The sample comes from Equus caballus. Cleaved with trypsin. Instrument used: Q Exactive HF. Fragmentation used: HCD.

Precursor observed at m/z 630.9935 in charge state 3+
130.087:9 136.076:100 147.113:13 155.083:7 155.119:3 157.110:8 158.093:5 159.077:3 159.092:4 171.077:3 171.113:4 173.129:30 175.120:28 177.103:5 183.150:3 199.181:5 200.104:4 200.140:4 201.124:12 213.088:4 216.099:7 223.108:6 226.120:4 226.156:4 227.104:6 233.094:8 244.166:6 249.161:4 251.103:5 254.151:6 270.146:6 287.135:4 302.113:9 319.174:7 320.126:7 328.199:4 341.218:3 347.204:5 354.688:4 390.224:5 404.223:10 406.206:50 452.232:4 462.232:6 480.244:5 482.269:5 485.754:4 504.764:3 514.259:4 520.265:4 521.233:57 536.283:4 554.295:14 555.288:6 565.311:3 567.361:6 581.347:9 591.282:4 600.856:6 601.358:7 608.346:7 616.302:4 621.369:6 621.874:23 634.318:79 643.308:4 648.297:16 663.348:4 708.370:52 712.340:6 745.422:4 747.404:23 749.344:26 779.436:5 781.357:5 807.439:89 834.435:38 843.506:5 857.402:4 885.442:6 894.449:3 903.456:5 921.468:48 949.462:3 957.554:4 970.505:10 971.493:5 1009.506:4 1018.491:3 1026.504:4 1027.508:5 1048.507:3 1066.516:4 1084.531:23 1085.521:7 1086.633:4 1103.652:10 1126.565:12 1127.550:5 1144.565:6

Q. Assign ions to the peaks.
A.
y_1: 175.120
y_3: 319.174
y_4: 406.206
y_5: 521.233
y_6: 634.318
y_7: 747.404
y_8: 834.435
y_9: 921.468
y_10: 1084.531
b_3: 200.104
b_4: 328.199
b_6: 554.295
b_8: 708.370
b_8(2+): 354.688
b_9: 807.439
b_9(2+): 404.223
b_10: 970.505
b_10(2+): 485.754
b_12: 1144.565
y_1-H2O: 157.110
y_1-NH3: 158.093
y_6-H2O: 616.302
y_9-H2O: 903.456
y_9-H2O(2+): 452.232
y_10-H2O: 1066.516
b_6-H2O: 536.283
b_11-H2O(2+): 520.265
b_12-H2O: 1126.565
b_12-NH3: 1127.550
internal PG: 155.083
internal SL-CO: 173.129
internal AK: 200.140
internal SL: 201.124
internal YS-CO: 223.108
internal KP: 226.156
internal PE: 227.104
internal YS-H2O: 233.094
internal YS: 251.103
internal PGV: 254.151
internal PEPGV: 480.244
internal PGVYSS: 591.282
internal PEPGVY: 643.308
imm. Y: 136.076

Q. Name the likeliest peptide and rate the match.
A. AGAKPEPGVYSSLLDSGSR
Confidence: 99%
Runners-up: none

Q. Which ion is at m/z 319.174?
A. The signal at m/z 319.174 is annotated y_3: the last 3 residues (GSR), charge 1+.

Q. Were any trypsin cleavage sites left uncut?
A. No.

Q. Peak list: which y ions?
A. y1, y3, y4, y5, y6, y7, y8, y9 and y10.

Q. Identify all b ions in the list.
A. b3, b4, b6, b8, b9, b10 and b12.